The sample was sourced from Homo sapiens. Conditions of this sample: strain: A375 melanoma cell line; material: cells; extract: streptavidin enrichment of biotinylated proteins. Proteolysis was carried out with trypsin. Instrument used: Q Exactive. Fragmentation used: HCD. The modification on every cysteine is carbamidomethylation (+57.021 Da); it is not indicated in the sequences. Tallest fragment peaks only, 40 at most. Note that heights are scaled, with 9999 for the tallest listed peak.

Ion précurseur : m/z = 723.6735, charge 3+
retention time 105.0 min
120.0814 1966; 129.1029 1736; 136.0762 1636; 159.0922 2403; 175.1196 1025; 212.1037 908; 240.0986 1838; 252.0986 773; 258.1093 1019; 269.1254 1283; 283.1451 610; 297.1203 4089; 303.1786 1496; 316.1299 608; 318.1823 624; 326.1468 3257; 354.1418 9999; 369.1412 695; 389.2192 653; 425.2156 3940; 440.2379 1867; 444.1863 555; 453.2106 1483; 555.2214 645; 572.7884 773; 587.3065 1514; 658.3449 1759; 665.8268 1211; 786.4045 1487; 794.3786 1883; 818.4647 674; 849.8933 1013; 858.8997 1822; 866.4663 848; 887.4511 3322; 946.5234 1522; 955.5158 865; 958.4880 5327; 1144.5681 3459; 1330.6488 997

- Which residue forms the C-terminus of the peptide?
  Arginine, symbol R.

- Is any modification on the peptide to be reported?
  Yes, the following: cyclisation to pyroglutamate on the N-terminus.

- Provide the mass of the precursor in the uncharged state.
  That works out to 2167.999 Da: (m/z − 1.00728) × 3.

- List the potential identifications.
  [-17.0265]-QGAGGVEGAEWWATQAFHQR
Assignment confidence: secure
Competing matches: nothing close

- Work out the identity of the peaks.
  * 120.0814 = imm. F
* 159.0922 = imm. W
* 175.1196 = y1
* 212.1037 = a3
* 240.0986 = b3
* 258.1093 = internal-EGA
* 269.1254 = a4
* 297.1203 = b4
* 303.1786 = y2
* 316.1299 = internal-EW
* 326.1468 = a5
* 354.1418 = b5
* 425.2156 = a6
* 440.2379 = y3
* 444.1863 = internal-GAEW
* 453.2106 = b6
* 572.7884 = y9^2
* 587.3065 = y4
* 658.3449 = y5
* 665.8268 = y10^2
* 786.4045 = y6
* 794.3786 = y13^2
* 849.8933 = y14-H2O^2
* 858.8997 = y14^2
* 887.4511 = y7
* 958.4880 = y8
* 1144.5681 = y9
* 1330.6488 = y10

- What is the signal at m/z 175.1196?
  At m/z 175.1196: y1, corresponding to the last residue (R), charge 1+.

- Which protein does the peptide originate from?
  Chondroitin sulfate proteoglycan 4 (CSPG4, Q6UVK1), residues 715 to 734.